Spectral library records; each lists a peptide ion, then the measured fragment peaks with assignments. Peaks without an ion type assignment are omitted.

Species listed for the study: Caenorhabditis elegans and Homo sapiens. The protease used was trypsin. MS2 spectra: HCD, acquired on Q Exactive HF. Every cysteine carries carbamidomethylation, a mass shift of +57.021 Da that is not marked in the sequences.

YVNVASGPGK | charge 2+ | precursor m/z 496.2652
{136.0758, 1.00} imm Y
{235.1441, 0.79} a2
{729.3890, 0.31} y8
{516.2781, 0.28} y6
{301.1866, 0.22} y3
{358.2087, 0.19} y4
{445.2404, 0.18} y5
{263.1393, 0.16} b2
{186.1242, 0.11} y2-H2O
{72.0815, 0.10} imm V
{214.1186, 0.10} y5-H2O^2+
{377.1816, 0.09} b3
{615.3455, 0.08} y7
{129.1026, 0.06} y1-H2O
{283.1759, 0.04} y3-H2O
{828.4535, 0.04} y9
{498.2652, 0.04} y6-H2O
{712.3632, 0.03} y8-NH3
{285.1555, 0.03} internal NVA
{87.0557, 0.03} imm N
{147.1132, 0.03} y1
{427.2299, 0.02} y5-H2O
{70.0658, 0.02} imm P
{340.1980, 0.02} y4-H2O
{711.3747, 0.02} y8-H2O
{84.0814, 0.02} imm K-NH3
{155.0813, 0.02} internal GP
{204.1349, 0.02} y2
{130.0871, 0.02} y1-NH3
{127.0873, 0.01} internal GP-CO
Conf.: secure, 99%

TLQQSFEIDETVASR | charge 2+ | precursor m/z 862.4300
{187.1444, 1.00} a2
{1253.6025, 0.90} y11
{258.1449, 0.76} internal VAS
{159.0768, 0.71} internal AS
{777.3752, 0.55} y7
{1019.5036, 0.54} y9
{1166.5757, 0.51} y10
{890.4614, 0.51} y8
{1381.6611, 0.47} y12
{662.3486, 0.43} y6
{215.1392, 0.42} b2
{746.3577, 0.41} y13-H2O^2+
{120.0812, 0.39} imm F
{131.0817, 0.34} internal AS-CO
{257.1253, 0.34} internal QQ
{333.1890, 0.28} y3
{175.1194, 0.25} y1
{533.3066, 0.21} y5
{343.1984, 0.21} b3
{1364.6394, 0.19} y12-NH3
Conf.: secure, 99%

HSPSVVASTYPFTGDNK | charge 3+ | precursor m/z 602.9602
{136.0760, 1.00} imm Y
{778.3734, 0.67} y7
{147.1130, 0.62} y1
{129.1025, 0.56} y1-H2O
{130.0869, 0.39} y1-NH3
{508.2523, 0.36} b5
{607.3219, 0.33} b6
{534.2546, 0.26} y5
{225.0976, 0.22} b2
{261.1548, 0.21} y2
{681.3164, 0.21} y6
{304.1656, 0.19} b6^2+
Conf.: secure, 99%